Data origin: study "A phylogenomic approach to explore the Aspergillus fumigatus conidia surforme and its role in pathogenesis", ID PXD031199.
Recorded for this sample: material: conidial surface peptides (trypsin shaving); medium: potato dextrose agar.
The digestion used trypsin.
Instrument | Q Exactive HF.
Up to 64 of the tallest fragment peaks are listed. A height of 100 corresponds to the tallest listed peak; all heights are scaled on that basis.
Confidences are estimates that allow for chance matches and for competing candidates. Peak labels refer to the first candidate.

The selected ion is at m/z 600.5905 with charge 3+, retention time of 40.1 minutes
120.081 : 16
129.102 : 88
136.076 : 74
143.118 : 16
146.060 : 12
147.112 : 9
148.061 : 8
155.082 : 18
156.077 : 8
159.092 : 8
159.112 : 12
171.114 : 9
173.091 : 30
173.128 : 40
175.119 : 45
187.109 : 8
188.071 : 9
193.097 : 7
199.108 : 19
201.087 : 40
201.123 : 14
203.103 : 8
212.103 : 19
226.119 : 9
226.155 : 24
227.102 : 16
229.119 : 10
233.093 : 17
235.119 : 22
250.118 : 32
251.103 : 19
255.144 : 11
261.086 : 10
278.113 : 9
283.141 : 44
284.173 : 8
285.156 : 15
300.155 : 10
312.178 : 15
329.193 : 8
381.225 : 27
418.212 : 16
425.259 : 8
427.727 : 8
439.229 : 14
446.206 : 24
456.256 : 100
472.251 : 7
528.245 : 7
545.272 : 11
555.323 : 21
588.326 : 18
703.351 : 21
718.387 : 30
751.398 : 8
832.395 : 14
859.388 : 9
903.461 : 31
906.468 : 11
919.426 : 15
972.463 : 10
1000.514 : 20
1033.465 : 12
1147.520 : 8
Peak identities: {"136.08": "immonium Y", "175.12": "y1", "250.12": "a2", "261.09": "b2-NH3", "278.11": "b2", "312.18": "y2", "425.26": "y3", "588.33": "y4", "703.35": "y5", "832.40": "y6", "919.43": "y7", "1033.47": "y8", "1147.52": "y9"}
Assignment: NYDYPNNSEDYIHR [confident, 99%]
Elemental formula: C78H106N22O28